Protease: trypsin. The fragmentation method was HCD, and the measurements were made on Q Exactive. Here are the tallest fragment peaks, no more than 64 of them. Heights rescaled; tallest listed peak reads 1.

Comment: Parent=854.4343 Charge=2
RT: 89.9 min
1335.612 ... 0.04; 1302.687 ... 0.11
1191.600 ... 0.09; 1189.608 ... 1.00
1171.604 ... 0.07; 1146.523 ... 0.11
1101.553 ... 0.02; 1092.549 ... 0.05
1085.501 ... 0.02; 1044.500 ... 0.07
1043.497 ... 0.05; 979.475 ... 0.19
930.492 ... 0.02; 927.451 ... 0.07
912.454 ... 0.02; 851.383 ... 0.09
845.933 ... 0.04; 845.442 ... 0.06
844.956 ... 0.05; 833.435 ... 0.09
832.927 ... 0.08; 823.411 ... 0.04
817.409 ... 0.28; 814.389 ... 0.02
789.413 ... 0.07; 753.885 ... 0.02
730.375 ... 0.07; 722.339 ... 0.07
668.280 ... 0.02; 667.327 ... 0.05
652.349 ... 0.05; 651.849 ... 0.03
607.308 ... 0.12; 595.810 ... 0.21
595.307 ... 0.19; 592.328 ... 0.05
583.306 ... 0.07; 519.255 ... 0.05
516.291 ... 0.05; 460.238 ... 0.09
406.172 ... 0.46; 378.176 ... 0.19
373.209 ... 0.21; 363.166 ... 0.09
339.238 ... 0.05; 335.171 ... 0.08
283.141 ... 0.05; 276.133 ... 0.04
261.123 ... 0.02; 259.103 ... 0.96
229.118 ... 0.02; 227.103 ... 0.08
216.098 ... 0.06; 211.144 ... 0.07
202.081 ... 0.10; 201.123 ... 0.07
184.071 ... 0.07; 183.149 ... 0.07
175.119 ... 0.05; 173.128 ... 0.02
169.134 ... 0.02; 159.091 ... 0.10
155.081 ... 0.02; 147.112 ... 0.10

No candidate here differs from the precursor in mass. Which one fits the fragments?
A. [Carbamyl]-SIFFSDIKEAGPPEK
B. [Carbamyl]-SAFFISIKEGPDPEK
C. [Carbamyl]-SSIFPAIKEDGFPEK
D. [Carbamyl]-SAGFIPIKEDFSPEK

Option D.

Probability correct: 0.90
Ion assignments:
- 147.11: y1
- 373.21: y3
- 460.24: y4
- 607.31: y5
- 722.34: y6
- 851.38: y7
- 979.48: y8
- 1092.55: y9
- 1189.61: y10
- 595.31: y10^2
- 1302.69: y11
- 651.85: y11^2
- 753.89: y13^2
- 789.41: y14^2
- 202.08: b2
- 259.10: b3
- 406.17: b4
- 519.26: b5
- 1101.55: b10
- 1171.60: y10-H2O
- 184.07: b2-H2O
- 378.18: a4
- 183.15: internal IP-CO
- 211.14: internal IP
- 227.10: internal PE
- 276.13: internal AGF
- 339.24: internal PIK
- 583.31: internal PIKED
- 730.38: internal PIKEDF
- 595.81: y10^2 13C